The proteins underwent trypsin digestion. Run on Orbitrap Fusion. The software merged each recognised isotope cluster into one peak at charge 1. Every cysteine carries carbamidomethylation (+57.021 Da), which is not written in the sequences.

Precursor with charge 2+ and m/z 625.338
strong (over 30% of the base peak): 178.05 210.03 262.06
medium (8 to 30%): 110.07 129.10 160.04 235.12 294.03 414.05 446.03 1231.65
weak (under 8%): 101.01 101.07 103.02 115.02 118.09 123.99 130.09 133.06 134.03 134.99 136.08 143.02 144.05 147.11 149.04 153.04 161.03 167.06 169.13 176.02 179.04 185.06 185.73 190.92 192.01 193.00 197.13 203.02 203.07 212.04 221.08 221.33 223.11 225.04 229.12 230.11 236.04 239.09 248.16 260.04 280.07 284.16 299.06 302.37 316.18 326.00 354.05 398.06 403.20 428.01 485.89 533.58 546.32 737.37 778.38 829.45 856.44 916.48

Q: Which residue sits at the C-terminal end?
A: Lysine (K).

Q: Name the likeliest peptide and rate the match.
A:
#1 HPVSPWGLQTK, very high, 99%

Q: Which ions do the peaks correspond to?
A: 147.11 -> y1, 248.16 -> y2, 546.32 -> y5, 829.45 -> y7, 916.48 -> y8, 235.12 -> b2, 129.10 -> y1-H2O, 130.09 -> y1-NH3, 316.18 -> b3-H2O, 403.20 -> b4-H2O, 856.44 -> b8-H2O, 101.07 -> Imm-Q, 110.07 -> Imm-H

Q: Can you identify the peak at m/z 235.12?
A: m/z 235.12 is due to b2, that is, the first 2 residues (HP), charge 1+.

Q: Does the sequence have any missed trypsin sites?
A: No site was missed.